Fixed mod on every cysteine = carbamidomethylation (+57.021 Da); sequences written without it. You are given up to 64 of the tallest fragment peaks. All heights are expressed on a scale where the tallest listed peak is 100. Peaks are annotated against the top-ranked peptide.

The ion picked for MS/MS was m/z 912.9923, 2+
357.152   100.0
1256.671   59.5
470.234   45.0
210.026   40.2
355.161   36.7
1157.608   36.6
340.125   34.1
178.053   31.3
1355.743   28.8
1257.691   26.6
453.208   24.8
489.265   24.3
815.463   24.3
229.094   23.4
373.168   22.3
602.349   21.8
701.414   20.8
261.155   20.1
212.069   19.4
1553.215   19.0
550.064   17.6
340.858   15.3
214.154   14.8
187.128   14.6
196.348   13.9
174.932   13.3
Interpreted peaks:
b2-NH3: 212.069
b2: 229.094
y2: 261.155
b3-NH3: 340.125
b3: 357.152
b4-NH3: 453.208
b4: 470.234
y4: 489.265
y5: 602.349
y6: 701.414
y7: 815.463
y10: 1157.608
y11: 1256.671
y12: 1355.743
Interpretation: NNQLVVNDLNVLDLNK
Confidence: 0.99
Chemical formula: C78H133N23O27; Monoisotopic mass: 1823.9741 Da; Mass error: -2.2 ppm; Share of listed intensity explained: 65%; Cleavages seen: 10 of 15; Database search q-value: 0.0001; Neutral mass: 1823.970 Da; Residues whose order the peaks leave open: N7-L9, D13-L14, N15-K16

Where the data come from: Proteolytic enzyme: trypsin. The instrument was Q Exactive, and the fragmentation method was HCD.